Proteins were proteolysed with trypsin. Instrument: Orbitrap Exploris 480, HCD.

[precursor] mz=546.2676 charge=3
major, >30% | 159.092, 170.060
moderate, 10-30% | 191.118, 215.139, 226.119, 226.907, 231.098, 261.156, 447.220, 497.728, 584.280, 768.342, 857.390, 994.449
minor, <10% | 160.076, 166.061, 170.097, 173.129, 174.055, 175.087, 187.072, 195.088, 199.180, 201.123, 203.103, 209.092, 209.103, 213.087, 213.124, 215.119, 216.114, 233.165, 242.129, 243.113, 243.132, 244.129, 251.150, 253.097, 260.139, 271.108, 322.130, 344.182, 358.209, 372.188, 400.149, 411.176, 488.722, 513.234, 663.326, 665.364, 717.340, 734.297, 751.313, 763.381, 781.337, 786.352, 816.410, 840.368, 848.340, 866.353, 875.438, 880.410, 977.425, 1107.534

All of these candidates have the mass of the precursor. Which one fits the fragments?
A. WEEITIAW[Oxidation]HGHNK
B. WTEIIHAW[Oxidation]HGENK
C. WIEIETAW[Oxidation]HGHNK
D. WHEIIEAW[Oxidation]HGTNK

Option B. b and y ions matched in the spectrum: 1 for A, 8 for B, 1 for C and 1 for D.

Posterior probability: 90%
Peak identities:
159.092,imm. W
231.098,int TE
261.156,y2
584.280,y5
447.220,y4
857.390,y7
994.449,y8
497.728,y8 2+
768.342,y6-H2O
215.139,int EI-CO
203.103,int TE-CO
344.182,int TEI
251.150,int IH
209.103,int HA
243.132,int EI
195.088,int HG
244.129,y2-NH3
1107.534,y9
717.340,y12-NH3 2+
786.352,y6
411.176,int HAW[Oxidation]
488.722,y8-H2O 2+
187.072,int GE
840.368,y7-NH3
260.139,a2
213.087,int TE-H2O
977.425,y8-NH3
372.188,y3-H2O